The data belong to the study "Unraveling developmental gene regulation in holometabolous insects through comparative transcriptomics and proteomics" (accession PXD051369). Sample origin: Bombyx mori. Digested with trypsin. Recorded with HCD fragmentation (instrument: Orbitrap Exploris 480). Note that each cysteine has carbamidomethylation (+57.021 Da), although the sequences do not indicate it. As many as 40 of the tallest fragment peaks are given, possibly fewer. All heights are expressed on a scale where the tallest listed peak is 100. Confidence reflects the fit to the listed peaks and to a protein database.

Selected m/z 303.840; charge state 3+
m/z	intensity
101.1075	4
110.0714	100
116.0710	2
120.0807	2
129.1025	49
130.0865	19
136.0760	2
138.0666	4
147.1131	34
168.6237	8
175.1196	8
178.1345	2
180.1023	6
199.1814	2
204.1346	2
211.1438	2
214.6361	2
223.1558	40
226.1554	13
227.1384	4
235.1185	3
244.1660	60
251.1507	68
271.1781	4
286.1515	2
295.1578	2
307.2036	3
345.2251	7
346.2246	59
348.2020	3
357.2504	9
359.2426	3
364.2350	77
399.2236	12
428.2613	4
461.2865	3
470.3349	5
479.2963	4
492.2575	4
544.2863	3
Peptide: HLYHAIR (35%); else EPDPILPK as its M+1 isotope (30%); else something else (35%)
Neutral mass: 908.498 Da
Fragment matches, assuming the first: 110.0714 imm H, 136.0760 imm Y, 175.1196 y1, 223.1558 a2, 251.1507 b2, 271.1781 y2-NH3, 359.2426 y3